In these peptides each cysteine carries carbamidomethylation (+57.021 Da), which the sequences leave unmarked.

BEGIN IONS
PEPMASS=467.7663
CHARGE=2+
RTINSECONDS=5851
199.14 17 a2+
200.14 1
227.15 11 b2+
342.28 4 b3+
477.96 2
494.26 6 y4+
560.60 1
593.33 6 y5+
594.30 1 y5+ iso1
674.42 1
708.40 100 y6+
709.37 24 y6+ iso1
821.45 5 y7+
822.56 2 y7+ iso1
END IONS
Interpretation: LIDVFAEK
Confidence: 0.99
Close rivals: none
Modified residues: none
Elemental formula: C44H71N9O13
Monoisotopic mass: 933.5171 Da
Bond coverage: 4 of 7
Organism: Bdellovibrio bacteriovorus
Neutral mass: 933.518 Da
Stretches of unproven order: F5-K8

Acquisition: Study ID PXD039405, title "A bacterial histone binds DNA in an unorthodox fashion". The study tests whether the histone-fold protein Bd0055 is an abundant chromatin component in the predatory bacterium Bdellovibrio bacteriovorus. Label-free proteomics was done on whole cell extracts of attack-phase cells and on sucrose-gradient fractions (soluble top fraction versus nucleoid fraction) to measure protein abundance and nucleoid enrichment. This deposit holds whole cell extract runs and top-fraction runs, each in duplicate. The sample: organism: Bdellovibrio bacteriovorus; material: cells; extract: sucrose gradient top fraction (soluble cytosolic proteins); method: LTQ Orbitrap Velos, CID, 120 min stepped gradient. Proteins were digested with trypsin. MS/MS fragmentation: CID. Expect fragment mass errors of up to 0.5 m/z.